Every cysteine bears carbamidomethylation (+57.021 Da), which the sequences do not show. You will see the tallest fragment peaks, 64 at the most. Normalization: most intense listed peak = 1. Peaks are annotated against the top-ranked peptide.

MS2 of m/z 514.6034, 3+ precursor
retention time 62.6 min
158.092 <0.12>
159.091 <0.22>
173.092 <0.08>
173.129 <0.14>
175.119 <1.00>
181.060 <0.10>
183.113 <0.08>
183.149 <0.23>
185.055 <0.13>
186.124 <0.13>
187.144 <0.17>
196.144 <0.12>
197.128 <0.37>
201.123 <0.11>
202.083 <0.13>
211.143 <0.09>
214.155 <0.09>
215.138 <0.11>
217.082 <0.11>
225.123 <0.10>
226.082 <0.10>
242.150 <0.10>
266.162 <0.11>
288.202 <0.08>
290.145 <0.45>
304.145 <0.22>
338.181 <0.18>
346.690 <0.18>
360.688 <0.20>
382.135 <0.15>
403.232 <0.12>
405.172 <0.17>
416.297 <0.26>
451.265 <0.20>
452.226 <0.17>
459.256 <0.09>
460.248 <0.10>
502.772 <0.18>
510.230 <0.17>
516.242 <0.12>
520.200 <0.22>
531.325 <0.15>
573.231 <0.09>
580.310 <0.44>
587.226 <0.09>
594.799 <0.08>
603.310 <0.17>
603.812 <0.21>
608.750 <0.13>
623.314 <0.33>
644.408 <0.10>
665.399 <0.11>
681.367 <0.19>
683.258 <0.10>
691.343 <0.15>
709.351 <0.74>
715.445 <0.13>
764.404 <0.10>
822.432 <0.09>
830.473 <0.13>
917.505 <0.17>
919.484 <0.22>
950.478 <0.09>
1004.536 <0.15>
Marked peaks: 175.119 [y1], 338.181 [y2], 451.265 [y3], 580.310 [y4], 709.351 [y5], 822.432 [y6], 919.484 [y7], 460.248 [y7²⁺], 382.135 [b3], 510.230 [b4], 623.314 [b5], 360.688 [b6²⁺], 158.092 [y1-NH3], 691.343 [y5-H2O], 217.082 [a2]
Likeliest peptide: DEHKIPIEELYR
Confidence in the match: almost certain, 99%
Lower-ranked matches: none
Modifications: none
Precursor mass error: -0.1 ppm
From protein: Sodium/potassium-transporting ATPase subunit alpha (A4LAB2)
Protein positions: 47-58
Order not shown by the fragments: D1-H3

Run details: The study covers Homo sapiens and Doryteuthis pealeii. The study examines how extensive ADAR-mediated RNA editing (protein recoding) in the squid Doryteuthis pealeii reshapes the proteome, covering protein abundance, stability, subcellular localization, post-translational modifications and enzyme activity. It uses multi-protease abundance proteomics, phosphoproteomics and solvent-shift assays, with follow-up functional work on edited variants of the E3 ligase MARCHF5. The protease here was trypsin. MS instrument: Orbitrap Exploris 480 | fragmentation: HCD.